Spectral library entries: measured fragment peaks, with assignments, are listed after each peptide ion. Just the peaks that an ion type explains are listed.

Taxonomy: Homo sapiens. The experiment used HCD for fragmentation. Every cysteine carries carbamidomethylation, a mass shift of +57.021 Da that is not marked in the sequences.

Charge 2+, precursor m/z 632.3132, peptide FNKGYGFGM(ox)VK
120.081 <0.38> <F immonium>
129.102 <1.00> <y1-H2O>
130.086 <0.28> <y1-NH3>
136.075 <0.39> <Y immonium>
147.113 <0.31> <y1>
245.091 <0.06> <b2-NH3>
246.181 <0.05> <y2>
262.118 <0.09> <b2>
386.239 <0.09> <y4-CH4SO>
447.234 <0.06> <b4>
450.237 <0.11> <y4>
501.757 <0.13> <y9++>
533.310 <0.05> <y5-CH4SO>
590.330 <0.24> <y6-CH4SO>
597.304 <0.06> <y5>
654.330 <0.14> <y6>
753.393 <0.14> <y7-CH4SO>
810.413 <0.45> <y8-CH4SO>
817.388 <0.07> <y7>
874.414 <0.25> <y8>
938.510 <0.12> <y9-CH4SO>
1002.513 <0.06> <y9>
Probability correct: 99%